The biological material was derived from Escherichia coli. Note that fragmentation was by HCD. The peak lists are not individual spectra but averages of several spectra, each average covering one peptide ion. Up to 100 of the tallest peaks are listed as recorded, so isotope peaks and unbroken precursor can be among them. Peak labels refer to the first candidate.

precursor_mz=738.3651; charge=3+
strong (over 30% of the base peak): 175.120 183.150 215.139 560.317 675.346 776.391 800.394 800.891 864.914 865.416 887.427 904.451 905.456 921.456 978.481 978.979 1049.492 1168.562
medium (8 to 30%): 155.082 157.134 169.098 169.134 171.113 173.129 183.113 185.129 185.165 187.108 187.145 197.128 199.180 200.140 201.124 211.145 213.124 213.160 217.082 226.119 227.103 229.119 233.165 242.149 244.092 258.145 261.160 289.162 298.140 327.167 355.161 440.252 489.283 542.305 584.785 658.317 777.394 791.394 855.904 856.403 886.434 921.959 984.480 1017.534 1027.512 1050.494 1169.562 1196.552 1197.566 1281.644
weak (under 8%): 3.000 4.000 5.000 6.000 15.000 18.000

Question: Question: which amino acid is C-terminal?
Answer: Arginine, i.e. R.

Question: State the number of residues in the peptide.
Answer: It contains 20 residues.

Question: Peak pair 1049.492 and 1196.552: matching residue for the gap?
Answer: gap=147.060; residue=phenylalanine (F); residue mass=147.068

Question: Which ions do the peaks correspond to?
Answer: 560.317 (y5) | 904.451 (y8) | 776.391 (y7) | 864.914 (y15²⁺) | 800.394 (y14²⁺) | 175.120 (y1) | 1049.492 (b10) | 1168.562 (a11) | 865.416 (y15²⁺ isotope) | 978.481 (y17²⁺) | 675.346 (y6) | 800.891 (y14²⁺ isotope) | 921.456 (y16²⁺) | 978.979 (y17²⁺ isotope) | 905.456 (y8 isotope) | 887.427 (y8-NH3) | 1169.562 (a11 isotope) | 1196.552 (b11) | 258.145 (b3) | 1050.494 (b10 isotope) | 201.124 (int(SI)) | 921.959 (y16²⁺ isotope) | 217.082 (int(TD)) | 777.394 (y7 isotope) | 489.283 (y4) | 886.434 (y8-H2O) | 856.403 (y15-NH3²⁺) | 233.165 (int(FI-CO)) | 171.113 (int(GL)) | 1017.534 (y9) | 173.129 (int(SI-CO)) | 1197.566 (b11 isotope) | 289.162 (y2) | 261.160 (int(FI)) | 242.149 (int(IQ)) | 183.113 (int(SI-H2O)) | 855.904 (y15-H2O²⁺) | 791.394 (y14-H2O²⁺) | 658.317 (y6-NH3) | 542.305 (y5-H2O) | 355.161 (b4-NH3)

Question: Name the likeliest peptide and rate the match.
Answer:
- SGLNLEGLENFIQTDASINR plus a sodium ion in place of a proton (+21.982 Da), site not determined (confidence 0.99)

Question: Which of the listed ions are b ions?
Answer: b3, b10 and b11.

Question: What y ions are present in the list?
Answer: y1, y2, y4, y5, y6, y7, y8, y9, y14, y15, y16 and y17.